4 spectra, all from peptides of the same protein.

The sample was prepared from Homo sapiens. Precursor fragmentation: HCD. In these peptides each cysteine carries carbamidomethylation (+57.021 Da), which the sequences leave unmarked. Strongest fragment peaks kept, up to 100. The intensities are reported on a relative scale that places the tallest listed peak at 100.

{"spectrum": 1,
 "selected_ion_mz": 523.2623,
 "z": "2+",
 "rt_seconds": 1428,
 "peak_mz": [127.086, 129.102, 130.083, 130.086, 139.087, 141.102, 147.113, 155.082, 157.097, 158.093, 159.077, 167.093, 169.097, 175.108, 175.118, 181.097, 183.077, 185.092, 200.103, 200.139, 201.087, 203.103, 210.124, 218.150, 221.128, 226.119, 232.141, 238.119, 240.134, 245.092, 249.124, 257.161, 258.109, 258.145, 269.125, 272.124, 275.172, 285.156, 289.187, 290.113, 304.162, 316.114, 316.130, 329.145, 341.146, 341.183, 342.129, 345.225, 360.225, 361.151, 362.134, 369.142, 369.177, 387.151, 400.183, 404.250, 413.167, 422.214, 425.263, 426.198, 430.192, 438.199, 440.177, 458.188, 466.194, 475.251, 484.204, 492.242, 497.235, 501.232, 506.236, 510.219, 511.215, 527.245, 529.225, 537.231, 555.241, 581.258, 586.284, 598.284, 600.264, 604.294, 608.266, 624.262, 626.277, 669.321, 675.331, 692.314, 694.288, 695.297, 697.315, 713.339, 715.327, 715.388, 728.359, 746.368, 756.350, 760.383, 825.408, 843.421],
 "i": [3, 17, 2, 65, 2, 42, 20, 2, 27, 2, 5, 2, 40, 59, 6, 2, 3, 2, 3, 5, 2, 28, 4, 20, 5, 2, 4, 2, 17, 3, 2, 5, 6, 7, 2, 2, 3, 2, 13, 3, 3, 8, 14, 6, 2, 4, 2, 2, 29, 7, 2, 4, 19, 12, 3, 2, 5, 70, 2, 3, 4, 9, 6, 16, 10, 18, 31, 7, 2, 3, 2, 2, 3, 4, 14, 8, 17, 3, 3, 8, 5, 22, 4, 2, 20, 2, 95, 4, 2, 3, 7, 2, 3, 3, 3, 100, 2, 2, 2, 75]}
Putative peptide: TTPAAEDAAAK
Confidence: almost certain, 99%
Marked peaks: {"746.368": "y8", "675.331": "y7", "843.421": "y9", "422.214": "y9++", "130.086": "y1-NH3", "175.108": "a2", "141.102": "int(PA-CO)", "169.097": "int(PA)", "484.204": "int(PAAED)", "360.225": "y4", "203.103": "b2", "604.294": "y6", "218.150": "y2", "147.113": "y1", "369.177": "int(PAAE)", "475.251": "y5", "129.102": "y1-H2O", "240.134": "int(PAA)", "555.241": "int(PAAEDA)", "289.187": "y3", "387.151": "int(AAED)", "316.114": "int(AED)", "329.145": "int(DAAA)", "258.109": "int(DAA)", "200.139": "y2-H2O", "341.183": "int(TPAA)", "586.284": "y6-H2O", "728.359": "y8-H2O", "183.077": "int(AE-H2O)", "825.408": "y9-H2O", "201.087": "int(AE)", "272.124": "int(AAE)", "185.092": "b2-H2O"}

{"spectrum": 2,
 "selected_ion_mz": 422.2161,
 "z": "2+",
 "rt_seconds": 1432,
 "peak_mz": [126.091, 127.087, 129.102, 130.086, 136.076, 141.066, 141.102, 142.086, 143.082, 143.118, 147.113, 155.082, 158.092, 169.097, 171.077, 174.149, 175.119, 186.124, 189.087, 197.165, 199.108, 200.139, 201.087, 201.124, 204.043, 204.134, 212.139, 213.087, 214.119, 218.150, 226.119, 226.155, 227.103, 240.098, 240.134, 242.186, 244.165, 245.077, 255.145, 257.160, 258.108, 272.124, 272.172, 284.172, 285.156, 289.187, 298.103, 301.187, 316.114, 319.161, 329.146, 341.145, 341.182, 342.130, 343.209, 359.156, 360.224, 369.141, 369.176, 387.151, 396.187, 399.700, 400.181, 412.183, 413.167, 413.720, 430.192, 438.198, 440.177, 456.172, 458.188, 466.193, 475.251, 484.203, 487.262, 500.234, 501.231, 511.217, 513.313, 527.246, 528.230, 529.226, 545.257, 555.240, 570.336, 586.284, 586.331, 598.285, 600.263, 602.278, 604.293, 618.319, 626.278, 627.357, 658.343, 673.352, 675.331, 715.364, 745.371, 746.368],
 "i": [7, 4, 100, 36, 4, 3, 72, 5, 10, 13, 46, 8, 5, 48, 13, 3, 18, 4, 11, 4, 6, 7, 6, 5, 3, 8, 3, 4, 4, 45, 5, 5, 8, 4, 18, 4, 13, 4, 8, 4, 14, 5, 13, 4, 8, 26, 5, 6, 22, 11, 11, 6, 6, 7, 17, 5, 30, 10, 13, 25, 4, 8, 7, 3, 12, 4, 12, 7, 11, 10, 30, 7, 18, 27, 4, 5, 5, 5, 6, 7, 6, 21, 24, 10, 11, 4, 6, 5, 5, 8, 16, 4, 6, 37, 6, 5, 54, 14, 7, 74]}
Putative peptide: PAAEDAAAK
Confidence: almost certain, 99%
Marked peaks: {"129.102": "y1-H2O", "746.368": "y8", "141.102": "a2", "675.331": "y7", "169.097": "b2", "147.113": "y1", "218.150": "y2", "130.086": "y1-NH3", "360.224": "y4", "484.203": "b5", "289.187": "y3", "387.151": "int(AAED)", "316.114": "int(AED)", "240.134": "b3", "475.251": "y5", "604.293": "y6", "258.108": "int(DAA)", "369.176": "b4", "329.146": "int(DAAA)", "555.240": "b6", "143.082": "int(AA)", "527.246": "a6", "200.139": "y2-H2O", "466.193": "b5-H2O", "341.182": "a4", "626.278": "b7", "201.087": "int(AE)", "598.285": "a7", "201.124": "y2-NH3", "298.103": "int(AED-H2O)", "272.124": "int(AAE)", "586.284": "y6-H2O", "214.119": "int(AAA)", "245.077": "int(ED)", "212.139": "a3"}

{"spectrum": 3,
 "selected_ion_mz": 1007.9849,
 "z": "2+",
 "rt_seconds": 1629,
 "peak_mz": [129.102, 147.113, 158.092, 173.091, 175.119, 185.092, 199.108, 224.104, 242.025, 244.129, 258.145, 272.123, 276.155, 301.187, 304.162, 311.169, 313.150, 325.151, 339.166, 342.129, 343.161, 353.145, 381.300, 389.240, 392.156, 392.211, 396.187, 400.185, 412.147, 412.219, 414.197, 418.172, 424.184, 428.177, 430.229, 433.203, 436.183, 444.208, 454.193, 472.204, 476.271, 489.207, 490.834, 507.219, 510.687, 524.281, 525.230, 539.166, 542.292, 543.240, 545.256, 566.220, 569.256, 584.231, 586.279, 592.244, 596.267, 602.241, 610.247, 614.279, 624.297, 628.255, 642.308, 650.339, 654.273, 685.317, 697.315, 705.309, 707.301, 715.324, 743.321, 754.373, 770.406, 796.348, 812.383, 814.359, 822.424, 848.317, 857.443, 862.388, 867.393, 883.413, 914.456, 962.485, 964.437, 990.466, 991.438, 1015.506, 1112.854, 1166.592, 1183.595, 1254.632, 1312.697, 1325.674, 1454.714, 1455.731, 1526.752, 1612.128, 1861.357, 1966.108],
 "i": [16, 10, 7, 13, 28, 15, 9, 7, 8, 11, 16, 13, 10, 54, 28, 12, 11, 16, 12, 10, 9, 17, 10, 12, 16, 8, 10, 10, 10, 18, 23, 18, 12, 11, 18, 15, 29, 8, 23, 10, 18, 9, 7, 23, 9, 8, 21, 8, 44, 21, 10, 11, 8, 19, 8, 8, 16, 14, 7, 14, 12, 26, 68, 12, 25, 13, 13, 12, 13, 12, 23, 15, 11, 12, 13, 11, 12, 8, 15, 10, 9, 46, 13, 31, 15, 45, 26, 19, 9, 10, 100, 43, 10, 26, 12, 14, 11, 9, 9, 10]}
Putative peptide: EGTTTAEAAPATGSKPDEPGK
Confidence: almost certain, 99%
Marked peaks: {"1183.595": "y12", "642.308": "y6", "301.187": "y3", "542.292": "int(PATGSK)", "1254.632": "y13", "1325.674": "y14", "414.197": "int(PATGS)", "743.321": "b8-H2O", "543.240": "b6-H2O", "1015.506": "y10", "430.229": "y4", "412.219": "y4-H2O", "129.102": "y1-H2O", "754.373": "y16-H2O++", "857.443": "y8", "272.123": "int(AEA)", "914.456": "y9", "1454.714": "y15", "624.297": "y6-H2O", "311.169": "int(AAPA)", "770.406": "y7", "814.359": "b9-H2O", "342.129": "int(PDE)", "147.113": "y1", "472.204": "b5-H2O", "545.256": "y5", "343.161": "int(AEAA)"}

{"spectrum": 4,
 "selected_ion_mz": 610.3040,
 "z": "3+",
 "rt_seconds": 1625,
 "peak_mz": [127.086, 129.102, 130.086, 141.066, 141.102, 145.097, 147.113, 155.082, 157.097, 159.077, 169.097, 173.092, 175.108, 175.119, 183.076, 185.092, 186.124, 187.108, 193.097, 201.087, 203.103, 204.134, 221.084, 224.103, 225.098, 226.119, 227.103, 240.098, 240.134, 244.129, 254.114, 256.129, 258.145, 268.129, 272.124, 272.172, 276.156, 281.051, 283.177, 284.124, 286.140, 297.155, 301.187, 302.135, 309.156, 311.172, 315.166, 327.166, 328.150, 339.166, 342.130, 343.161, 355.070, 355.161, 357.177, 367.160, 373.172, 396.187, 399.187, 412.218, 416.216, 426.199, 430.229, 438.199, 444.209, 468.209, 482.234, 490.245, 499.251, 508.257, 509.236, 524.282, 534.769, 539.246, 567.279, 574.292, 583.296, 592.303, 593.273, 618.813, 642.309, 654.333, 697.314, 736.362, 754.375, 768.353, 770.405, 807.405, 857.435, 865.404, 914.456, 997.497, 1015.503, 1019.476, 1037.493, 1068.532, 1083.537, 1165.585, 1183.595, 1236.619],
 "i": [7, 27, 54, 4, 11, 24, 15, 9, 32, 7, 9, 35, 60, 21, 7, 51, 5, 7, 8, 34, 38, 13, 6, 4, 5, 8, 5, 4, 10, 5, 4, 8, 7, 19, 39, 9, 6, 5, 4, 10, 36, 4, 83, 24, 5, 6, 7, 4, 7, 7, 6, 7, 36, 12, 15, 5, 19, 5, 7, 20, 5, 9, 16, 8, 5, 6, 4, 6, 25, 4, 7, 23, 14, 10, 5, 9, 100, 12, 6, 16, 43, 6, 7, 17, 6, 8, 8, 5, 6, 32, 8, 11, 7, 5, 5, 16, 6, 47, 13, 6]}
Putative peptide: TTTAEAAPATGSKPDEPGK
Confidence: almost certain, 99%
Marked peaks: {"583.296": "y12-H2O++", "301.187": "y3", "175.108": "a2", "130.086": "y1-NH3", "185.092": "b2-H2O", "1165.585": "y12-H2O", "642.309": "y6", "272.124": "int(AEA)", "203.103": "b2", "286.140": "b3-H2O", "173.092": "int(TA)", "201.087": "int(AE)", "129.102": "y1-H2O", "499.251": "y10-H2O++", "145.097": "int(TA-CO)", "302.135": "int(TAE)", "412.218": "y4-H2O", "373.172": "int(TAEA)", "618.813": "y13-H2O++", "430.229": "y4", "1068.532": "y11-H2O", "357.177": "b4-H2O", "147.113": "y1", "534.769": "y11-H2O++", "204.134": "y2", "1183.595": "y12", "592.303": "y12++", "997.497": "y10-H2O", "141.102": "int(AP-CO)", "284.124": "int(EPG)", "240.134": "int(AAP)", "155.082": "int(PG)", "169.097": "int(AP)", "914.456": "y9", "770.405": "y7", "343.161": "int(AEAA)", "1015.503": "y10", "159.077": "int(TG)", "187.108": "y2-NH3", "183.076": "int(AE-H2O)", "127.086": "int(PG-CO)", "342.130": "int(PDE)", "311.172": "int(AAPA)", "857.435": "y8", "754.375": "y16-H2O++", "276.156": "a3", "1236.619": "y13-H2O", "654.333": "y14-H2O++", "186.124": "y2-H2O", "227.103": "int(EP)", "508.257": "y10++", "283.177": "y3-H2O", "254.114": "int(AEA-H2O)", "327.166": "int(PATG)", "141.066": "int(TG-H2O)"}

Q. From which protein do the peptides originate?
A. Neuromodulin (GAP43, P17677).

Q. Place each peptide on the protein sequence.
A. EGTTTAEAAPATGSKPDEPGK (83-103), TTTAEAAPATGSKPDEPGK (85-103), TTPAAEDAAAK (180-190), PAAEDAAAK (182-190).

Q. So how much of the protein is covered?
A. They cover 13% of the protein, 32 of its 238 residues.